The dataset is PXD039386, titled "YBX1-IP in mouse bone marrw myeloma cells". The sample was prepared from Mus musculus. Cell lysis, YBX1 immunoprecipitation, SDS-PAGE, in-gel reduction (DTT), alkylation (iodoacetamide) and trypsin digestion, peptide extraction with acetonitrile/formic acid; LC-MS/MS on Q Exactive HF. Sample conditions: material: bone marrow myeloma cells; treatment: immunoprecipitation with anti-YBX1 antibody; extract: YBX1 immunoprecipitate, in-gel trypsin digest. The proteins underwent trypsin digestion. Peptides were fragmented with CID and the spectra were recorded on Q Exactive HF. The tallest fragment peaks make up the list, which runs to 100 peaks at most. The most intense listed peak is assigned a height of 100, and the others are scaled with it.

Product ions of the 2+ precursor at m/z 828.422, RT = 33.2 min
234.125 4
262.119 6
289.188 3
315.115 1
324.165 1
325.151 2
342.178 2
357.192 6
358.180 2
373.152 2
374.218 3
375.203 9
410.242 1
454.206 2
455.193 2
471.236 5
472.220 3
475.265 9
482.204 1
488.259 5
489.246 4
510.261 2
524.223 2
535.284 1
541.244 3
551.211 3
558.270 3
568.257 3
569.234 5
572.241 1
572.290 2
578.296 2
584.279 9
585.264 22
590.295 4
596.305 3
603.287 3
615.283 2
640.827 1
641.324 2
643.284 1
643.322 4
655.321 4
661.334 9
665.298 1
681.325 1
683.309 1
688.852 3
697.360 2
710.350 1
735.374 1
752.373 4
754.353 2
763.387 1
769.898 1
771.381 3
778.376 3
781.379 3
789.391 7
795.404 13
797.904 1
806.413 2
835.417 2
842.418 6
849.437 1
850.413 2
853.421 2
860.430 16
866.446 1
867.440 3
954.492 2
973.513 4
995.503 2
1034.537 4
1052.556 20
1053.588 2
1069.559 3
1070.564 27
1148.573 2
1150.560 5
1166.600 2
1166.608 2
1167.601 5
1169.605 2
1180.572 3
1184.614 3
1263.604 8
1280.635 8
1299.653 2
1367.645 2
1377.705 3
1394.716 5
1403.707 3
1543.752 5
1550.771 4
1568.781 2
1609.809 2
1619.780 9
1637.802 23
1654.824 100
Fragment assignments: 289.188 y3; 475.265 y4; 590.295 y5; 661.334 y6; 789.391 y7; 860.430 y8; 973.513 y9; 1070.564 y10; 1167.601 y11; 641.324 y12++; 1394.716 y13; 771.381 y14++; 262.119 b2; 375.203 b3; 489.246 b4; 683.309 b6; 867.440 b8; 995.503 b9; 1367.645 b12; 572.290 y5-H2O; 643.322 y6-H2O; 842.418 y8-H2O; 1052.556 y10-H2O; 1150.560 y11-NH3; 1263.604 y12-H2O; 1377.705 y13-NH3; 688.852 y13-H2O++; 357.192 b3-H2O; 358.180 b3-NH3; 471.236 b4-H2O; 472.220 b4-NH3; 568.257 b5-H2O; 569.234 b5-NH3; 665.298 b6-H2O; 849.437 b8-H2O; 850.413 b8-NH3; 234.125 a2; 655.321 a6; 325.151 internal INN(-17.03); 373.152 internal ADW; 410.242 internal PLAQ; 596.305 internal PLAQAD
Ranked matches: {"NFINN(-17.03)PLAQADWAAK": "55%", "NFIN(-17.03)NPLAQADWAAK": "20%"}